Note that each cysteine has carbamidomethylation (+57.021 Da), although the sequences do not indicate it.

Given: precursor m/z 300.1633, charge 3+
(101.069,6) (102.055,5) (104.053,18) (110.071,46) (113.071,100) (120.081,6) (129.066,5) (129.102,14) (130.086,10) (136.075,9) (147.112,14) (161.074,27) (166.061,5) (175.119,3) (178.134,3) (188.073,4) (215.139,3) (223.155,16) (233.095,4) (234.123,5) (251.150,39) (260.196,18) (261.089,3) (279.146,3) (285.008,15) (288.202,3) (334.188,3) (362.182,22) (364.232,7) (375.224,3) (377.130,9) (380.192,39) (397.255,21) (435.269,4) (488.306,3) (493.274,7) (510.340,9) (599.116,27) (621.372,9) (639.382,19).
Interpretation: AGMEIHLK, 90%
Modified residues: none | Share of listed intensity explained: 48% | From protein: Metallo-beta-lactamase domain-containing protein (HMPREF9195_00817, A0AA87NTR6) | Protein positions: 91-98 | Measured neutral mass: 897.468 Da | Order taken from the database: A1-G2
Explained peaks: 147.11 y1; 260.20 y2; 397.26 y3; 510.34 y4; 639.38 y5; 129.07 b2; 129.10 y1-H2O; 130.09 y1-NH3; 621.37 y5-H2O; 101.07 a2; 362.18 internal EIH-H2O; 364.23 internal IHL; 380.19 internal EIH; 493.27 internal EIHL; 102.06 immonium E; 104.05 immonium M; 110.07 immonium H

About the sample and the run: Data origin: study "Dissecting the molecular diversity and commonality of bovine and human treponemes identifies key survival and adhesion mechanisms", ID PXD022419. Sample details: material: cell pellet. The peptides come from proteins digested with trypsin. These spectra were measured on Q Exactive.